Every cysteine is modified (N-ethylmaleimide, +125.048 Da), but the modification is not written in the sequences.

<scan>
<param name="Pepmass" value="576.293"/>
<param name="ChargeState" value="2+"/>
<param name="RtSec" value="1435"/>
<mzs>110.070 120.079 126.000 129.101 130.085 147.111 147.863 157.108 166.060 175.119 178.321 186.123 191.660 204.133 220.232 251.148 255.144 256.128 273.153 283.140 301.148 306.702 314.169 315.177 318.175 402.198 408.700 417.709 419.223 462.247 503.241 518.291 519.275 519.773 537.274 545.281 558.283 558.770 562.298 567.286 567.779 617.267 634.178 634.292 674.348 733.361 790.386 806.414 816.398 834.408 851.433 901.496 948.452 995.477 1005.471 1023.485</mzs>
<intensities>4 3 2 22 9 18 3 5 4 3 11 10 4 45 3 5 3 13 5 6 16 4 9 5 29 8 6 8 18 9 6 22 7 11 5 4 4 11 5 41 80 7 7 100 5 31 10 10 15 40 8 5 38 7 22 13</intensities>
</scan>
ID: RSAFGDVTNGK
Estimated probability: 99%
Chemical formula: C48H78N16O17
Calculated monoisotopic mass: 1150.5731 Da
Matched intensity: 78%
Cleavages seen: 8 of 10
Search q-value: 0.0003
Identified fragments: 120.079 immonium F; 129.101 y1-H2O; 130.085 y1-NH3; 147.111 y1; 186.123 y2-H2O; 204.133 y2; 301.148 y3-NH3; 315.177 b3; 318.175 y3; 402.198 y4-NH3; 408.700 b8-H2O^2; 417.709 b8^2; 419.223 y4; 462.247 b4; 503.241 b10^2; 518.291 y5; 567.286 precursor-H2O^2; 567.779 precursor-NH3^2; 617.267 b6-NH3; 634.292 b6; 733.361 b7; 806.414 a8; 816.398 b8-H2O; 834.408 b8; 948.452 b9; 995.477 y10; 1005.471 b10

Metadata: The study covers Yarrowia lipolytica and Rhodotorula toruloides. Recorded for this sample: strain: IFO0880; material: cells; method: label-free data-dependent acquisition, Orbitrap Fusion Lumos. Enzyme used for proteolysis: trypsin. Fragmented using HCD.